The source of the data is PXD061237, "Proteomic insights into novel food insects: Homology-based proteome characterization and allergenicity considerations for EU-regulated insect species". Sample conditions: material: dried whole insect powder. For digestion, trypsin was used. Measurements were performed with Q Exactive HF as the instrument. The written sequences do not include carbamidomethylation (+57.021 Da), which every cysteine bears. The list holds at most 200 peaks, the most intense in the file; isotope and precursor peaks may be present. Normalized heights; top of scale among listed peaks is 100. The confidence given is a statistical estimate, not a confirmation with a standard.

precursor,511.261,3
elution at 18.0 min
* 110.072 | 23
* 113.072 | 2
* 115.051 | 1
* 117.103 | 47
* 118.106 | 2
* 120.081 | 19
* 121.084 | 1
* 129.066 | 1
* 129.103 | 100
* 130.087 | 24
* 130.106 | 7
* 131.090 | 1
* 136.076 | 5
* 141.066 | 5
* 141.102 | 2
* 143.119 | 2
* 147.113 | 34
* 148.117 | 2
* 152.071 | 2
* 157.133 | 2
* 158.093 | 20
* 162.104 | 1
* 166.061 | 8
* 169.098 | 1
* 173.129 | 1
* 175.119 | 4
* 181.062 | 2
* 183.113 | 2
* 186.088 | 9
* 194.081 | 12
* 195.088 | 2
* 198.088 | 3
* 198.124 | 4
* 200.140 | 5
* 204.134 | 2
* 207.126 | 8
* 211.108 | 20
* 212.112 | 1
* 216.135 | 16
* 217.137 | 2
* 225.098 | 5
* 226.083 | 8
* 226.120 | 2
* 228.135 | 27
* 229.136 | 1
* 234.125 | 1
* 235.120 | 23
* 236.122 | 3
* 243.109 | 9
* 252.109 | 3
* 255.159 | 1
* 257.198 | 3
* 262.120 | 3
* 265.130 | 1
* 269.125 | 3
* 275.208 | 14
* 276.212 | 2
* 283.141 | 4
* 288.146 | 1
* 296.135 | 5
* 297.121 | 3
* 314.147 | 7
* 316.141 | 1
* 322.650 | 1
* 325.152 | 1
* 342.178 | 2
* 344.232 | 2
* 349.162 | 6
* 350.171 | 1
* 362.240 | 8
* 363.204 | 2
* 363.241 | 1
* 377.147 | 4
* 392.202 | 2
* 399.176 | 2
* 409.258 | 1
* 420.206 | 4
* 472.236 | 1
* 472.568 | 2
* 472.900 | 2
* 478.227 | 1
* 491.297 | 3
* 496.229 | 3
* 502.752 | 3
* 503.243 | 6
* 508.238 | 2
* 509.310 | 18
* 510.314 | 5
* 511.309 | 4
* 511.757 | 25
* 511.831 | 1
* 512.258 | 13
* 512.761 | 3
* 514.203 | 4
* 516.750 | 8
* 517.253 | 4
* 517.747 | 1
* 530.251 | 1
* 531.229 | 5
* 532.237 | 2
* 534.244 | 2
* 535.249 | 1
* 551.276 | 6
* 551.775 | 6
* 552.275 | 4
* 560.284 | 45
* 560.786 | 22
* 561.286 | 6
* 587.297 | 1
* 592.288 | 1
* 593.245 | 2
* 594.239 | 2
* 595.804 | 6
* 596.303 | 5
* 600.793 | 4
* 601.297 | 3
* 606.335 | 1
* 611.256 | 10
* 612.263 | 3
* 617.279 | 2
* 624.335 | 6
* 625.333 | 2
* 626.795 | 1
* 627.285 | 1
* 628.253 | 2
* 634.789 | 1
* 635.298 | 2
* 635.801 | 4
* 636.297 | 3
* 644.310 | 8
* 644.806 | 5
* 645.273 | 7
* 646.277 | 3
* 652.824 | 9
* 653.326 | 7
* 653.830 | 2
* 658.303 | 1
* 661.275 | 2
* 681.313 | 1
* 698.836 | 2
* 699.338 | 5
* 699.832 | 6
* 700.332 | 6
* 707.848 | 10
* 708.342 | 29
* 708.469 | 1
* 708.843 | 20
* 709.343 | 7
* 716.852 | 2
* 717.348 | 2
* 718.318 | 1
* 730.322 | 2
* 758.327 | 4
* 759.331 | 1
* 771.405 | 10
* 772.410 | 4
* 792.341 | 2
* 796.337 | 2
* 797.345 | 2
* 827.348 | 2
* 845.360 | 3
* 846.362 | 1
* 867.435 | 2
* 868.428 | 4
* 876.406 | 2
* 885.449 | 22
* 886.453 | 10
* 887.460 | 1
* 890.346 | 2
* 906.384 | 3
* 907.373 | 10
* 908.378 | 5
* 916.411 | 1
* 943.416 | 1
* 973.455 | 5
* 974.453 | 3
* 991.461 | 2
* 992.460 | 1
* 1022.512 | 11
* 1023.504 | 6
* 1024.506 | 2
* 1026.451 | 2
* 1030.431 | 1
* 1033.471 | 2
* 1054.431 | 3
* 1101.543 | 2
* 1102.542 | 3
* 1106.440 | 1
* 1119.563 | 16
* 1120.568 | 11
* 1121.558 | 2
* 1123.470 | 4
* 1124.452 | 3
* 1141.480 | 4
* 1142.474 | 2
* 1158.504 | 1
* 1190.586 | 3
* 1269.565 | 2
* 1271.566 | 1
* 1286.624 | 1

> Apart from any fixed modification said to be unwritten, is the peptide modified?
No, there is none to report.

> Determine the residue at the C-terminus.
The residue is lysine (K).

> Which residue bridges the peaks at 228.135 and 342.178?
The spacing comes out at 114.043. That corresponds to asparagine (N), residue mass 114.043.

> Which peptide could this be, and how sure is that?
VQNAPHNFDFSKK (prob. 0.99)

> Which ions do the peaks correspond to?
110.072 [Imm-H], 120.081 [Imm-F], 121.084 [Imm-F isotope], 129.103 [y1-18], 130.087 [y1-17], 130.106 [y1-18 isotope], 131.090 [y1-17 isotope], 141.102 [internal AP-28], 147.113 [y1], 148.117 [y1 isotope], 158.093 [internal NA-28], 169.098 [internal AP], 186.088 [internal NA], 198.124 [internal SK-18], 200.140 [a2], 207.126 [internal PH-28], 211.108 [b2-17], 212.112 [b2-17 isotope], 216.135 [internal SK], 217.137 [internal SK isotope], 228.135 [b2], 229.136 [b2 isotope], 234.125 [internal NF-28], 235.120 [internal PH], 236.122 [internal PH isotope], 243.109 [internal QN], 252.109 [internal HN], 255.159 [y4(2+)], 257.198 [y2-18], 262.120 [internal NF], 275.208 [y2], 276.212 [y2 isotope], 283.141 [internal NAP], 314.147 [internal QNA], 325.152 [b3-17], 342.178 [b3], 344.232 [y3-18], 349.162 [internal PHN], 362.240 [y3], 363.204 [internal FSK], 363.241 [y3 isotope], 377.147 [internal NFD], 399.176 [internal HNF], 478.227 [internal DFSK], 491.297 [y4-18], 496.229 [internal PHNF], 502.752 [y8-18(2+)], 503.243 [y8-17(2+)], 509.310 [y4], 510.314 [y4 isotope], 514.203 [internal HNFD], 551.276 [y9-18(2+)], 551.775 [y9-17(2+)], 552.275 [y9-17(2+) isotope], 560.284 [y9(2+)], 560.786 [y9(2+) isotope], 561.286 [y9(2+) 2nd isotope], 595.804 [y10(2+)], 596.303 [y10(2+) isotope], 611.256 [internal PHNFD], 612.263 [internal PHNFD isotope], 624.335 [y5], 625.333 [y5 isotope], 644.310 [y11-17(2+)], 644.806 [y11-17(2+) isotope], 652.824 [y11(2+)], 653.326 [y11(2+) isotope], 653.830 [y11(2+) 2nd isotope], 707.848 [y12-18(2+)], 708.342 [y12-17(2+)], 708.843 [y12-17(2+) isotope], 709.343 [y12-17(2+) 2nd isotope], 716.852 [y12(2+)], 717.348 [y12(2+) isotope], 758.327 [internal PHNFDF], 759.331 [internal PHNFDF isotope], 771.405 [y6], 772.410 [y6 isotope], 867.435 [y7-18], 868.428 [y7-17], 885.449 [y7], 886.453 [y7 isotope], 887.460 [y7 2nd isotope], 1022.512 [y8], 1101.543 [y9-18], 1102.542 [y9-17], 1119.563 [y9], 1120.568 [y9 isotope], 1286.624 [y11-18]